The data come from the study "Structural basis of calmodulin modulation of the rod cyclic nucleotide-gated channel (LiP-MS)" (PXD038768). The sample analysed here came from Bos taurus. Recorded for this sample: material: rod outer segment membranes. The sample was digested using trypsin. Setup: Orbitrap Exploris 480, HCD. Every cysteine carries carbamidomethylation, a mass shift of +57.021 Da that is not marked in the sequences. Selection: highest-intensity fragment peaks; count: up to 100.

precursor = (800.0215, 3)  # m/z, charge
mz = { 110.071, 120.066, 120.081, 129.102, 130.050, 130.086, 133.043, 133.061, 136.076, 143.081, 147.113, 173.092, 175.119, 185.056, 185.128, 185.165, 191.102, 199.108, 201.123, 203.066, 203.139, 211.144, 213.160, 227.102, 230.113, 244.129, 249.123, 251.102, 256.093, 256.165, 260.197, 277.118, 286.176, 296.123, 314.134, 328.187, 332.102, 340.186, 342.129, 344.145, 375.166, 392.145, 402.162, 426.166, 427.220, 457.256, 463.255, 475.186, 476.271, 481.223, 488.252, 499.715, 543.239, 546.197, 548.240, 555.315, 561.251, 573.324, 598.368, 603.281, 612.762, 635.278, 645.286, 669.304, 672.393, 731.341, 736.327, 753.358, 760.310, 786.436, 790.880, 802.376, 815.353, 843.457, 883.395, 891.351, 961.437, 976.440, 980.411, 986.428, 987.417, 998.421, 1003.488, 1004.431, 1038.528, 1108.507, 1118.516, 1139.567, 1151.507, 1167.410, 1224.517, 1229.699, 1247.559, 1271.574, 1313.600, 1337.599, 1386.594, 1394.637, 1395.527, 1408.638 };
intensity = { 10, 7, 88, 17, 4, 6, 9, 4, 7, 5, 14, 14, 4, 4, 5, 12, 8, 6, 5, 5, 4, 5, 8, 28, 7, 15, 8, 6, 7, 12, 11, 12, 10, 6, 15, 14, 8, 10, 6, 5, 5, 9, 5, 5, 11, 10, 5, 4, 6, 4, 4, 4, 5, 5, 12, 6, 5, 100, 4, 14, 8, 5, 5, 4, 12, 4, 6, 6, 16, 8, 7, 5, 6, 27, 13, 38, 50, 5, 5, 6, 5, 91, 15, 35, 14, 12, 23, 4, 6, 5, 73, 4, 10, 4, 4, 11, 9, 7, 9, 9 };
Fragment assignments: 120.081: immonium F; 129.102: y1-H2O; 130.086: y1-NH3; 133.043: immonium C(cam); 147.113: y1; 185.056: b2-H2O; 203.066: b2; 256.093: b3-H2O; 260.197: y2; 296.123: internal PSE-H2O; 314.134: internal PSE; 328.187: y6-NH3^2; 332.102: internal CGN; 392.145: internal FED; 402.162: b4; 427.220: internal PSEL; 475.186: internal DDMI; 476.271: y4; 555.315: y5-H2O; 573.324: y5; 645.286: b6; 672.393: y6; 760.310: b7; 786.436: y7; 843.457: y8; 891.351: b8; 976.440: a9; 986.428: b9-H2O; 987.417: b9-NH3; 1003.488: y9; 1004.431: b9; 1118.516: y10; 1151.507: b10; 1247.559: y11; 1394.637: y12
Call: DSAQKDDMIFEDCGNVPSELK
Confidence in the match: 0.99
Modifications: only the fixed ones; Chemical formula: C99H156N26O39S2; Mass error: -1.6 ppm; Share of listed intensity explained: 45%; Protein match: Sodium/potassium-transporting ATPase subunit beta (ATP1B1, G3MWR4); Location: 114-134; Taxon: Bos taurus; Observed mass: 2397.043 Da; Order not shown by the fragments: D1-S2, A3-Q4, K5-D6, S18-E19